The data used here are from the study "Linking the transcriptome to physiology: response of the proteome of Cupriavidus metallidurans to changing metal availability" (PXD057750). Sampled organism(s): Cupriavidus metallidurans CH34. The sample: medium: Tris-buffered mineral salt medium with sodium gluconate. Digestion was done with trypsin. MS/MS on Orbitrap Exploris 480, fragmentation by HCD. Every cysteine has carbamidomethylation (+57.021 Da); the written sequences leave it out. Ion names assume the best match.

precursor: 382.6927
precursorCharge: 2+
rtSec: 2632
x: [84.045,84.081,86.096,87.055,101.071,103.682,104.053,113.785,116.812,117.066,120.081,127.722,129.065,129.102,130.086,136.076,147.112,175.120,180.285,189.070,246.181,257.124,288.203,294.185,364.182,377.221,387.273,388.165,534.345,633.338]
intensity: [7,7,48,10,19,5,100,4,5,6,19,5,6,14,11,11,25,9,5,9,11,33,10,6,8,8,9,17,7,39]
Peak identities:
104.053 M immonium
633.338 y6
257.124 internal GAQ
147.112 y1
101.071 Q immonium
388.165 b4
129.102 y1-H2O
246.181 y2
130.086 y1-NH3
189.070 b2
377.221 y3
84.045 Q-NH3 immonium
84.081 K-NH3 immonium
129.065 internal GA
Peptide candidates:
  MGAQMVK - firm
Modifications: none
Error: -1.6 ppm
Explained intensity: 65%
Cleavages seen: 5 of 6
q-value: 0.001
Source protein: Chaperonin GroEL (groEL, Q1LQS4)
Location: 69-75